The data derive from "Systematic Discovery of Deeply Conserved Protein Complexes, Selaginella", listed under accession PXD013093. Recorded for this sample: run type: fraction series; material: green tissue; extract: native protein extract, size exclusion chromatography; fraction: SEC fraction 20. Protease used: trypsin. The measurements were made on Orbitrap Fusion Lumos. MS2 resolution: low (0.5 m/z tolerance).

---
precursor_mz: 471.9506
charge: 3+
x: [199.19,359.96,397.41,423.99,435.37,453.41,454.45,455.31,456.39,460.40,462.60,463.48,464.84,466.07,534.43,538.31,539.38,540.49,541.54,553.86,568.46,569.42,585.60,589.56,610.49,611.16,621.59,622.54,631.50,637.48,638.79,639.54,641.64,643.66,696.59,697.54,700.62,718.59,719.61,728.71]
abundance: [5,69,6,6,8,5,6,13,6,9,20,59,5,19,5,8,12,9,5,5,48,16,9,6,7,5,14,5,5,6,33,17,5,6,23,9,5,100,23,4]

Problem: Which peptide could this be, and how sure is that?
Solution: HGLFIKPSVIFR
Confidence: confident, 99%

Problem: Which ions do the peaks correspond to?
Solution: 435.37 y3 +IFR | 534.43 y4 +V | 621.59 y5 +S | 718.59 y6 +P | 359.96 y6^2 | 423.99 y7^2 +K | 610.49 y10^2 +LFI | 638.79 y11^2 +G | 455.31 b4 | 568.46 b5 +I | 696.59 b6 +K | 397.41 b7^2 +P | 466.07 precursor-18^3 | 569.42 b5 isotope | 622.54 y5 isotope | 697.54 b6 isotope | 719.61 y6 isotope

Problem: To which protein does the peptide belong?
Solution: Uncharacterized protein (SELMODRAFT_233951, D8SG17), residues 1212 to 1223 (other genes whose proteins hold it: 1).

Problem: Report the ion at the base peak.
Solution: m/z 718.59, ion y6, the last 6 residues (PSVIFR), charge 1+.